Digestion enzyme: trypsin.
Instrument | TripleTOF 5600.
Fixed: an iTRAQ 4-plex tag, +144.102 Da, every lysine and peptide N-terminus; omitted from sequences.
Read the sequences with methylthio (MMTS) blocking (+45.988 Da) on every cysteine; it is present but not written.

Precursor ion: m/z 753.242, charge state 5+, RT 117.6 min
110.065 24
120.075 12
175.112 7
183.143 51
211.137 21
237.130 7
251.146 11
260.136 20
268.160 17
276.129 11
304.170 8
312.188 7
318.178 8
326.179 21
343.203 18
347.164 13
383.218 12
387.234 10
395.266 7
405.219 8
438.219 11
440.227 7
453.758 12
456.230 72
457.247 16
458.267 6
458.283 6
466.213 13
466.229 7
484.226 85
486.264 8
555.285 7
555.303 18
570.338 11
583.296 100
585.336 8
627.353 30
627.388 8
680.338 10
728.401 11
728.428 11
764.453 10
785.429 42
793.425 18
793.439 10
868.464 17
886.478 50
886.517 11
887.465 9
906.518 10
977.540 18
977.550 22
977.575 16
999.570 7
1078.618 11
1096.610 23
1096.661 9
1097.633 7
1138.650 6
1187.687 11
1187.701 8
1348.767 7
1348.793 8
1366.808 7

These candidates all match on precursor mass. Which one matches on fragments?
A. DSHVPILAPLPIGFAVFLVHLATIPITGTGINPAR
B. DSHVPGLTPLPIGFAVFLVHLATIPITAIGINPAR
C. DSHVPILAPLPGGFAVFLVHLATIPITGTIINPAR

A.

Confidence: secure
Peak assignments: y3 (343.203); y4 (457.247); y5 (570.338); y6 (627.353); y7 (728.401); y8 (785.429); y9 (886.478); y10 (999.570); y11 (1096.610); b1 (260.136); b2 (347.164); b3 (484.226); b4 (583.296); b5 (680.338); b6 (793.439); b7 (906.518); b7++ (453.758); b8 (977.550); b10 (1187.687); b16++ (886.517); y3-NH3 (326.179); y4-NH3 (440.227); y9-H2O (868.464); y11-H2O (1078.618); b3-H2O (466.213); b10-H2O++ (585.336); a3 (456.230); a4 (555.303); int(IGF) (318.178); int(PILA) (395.266)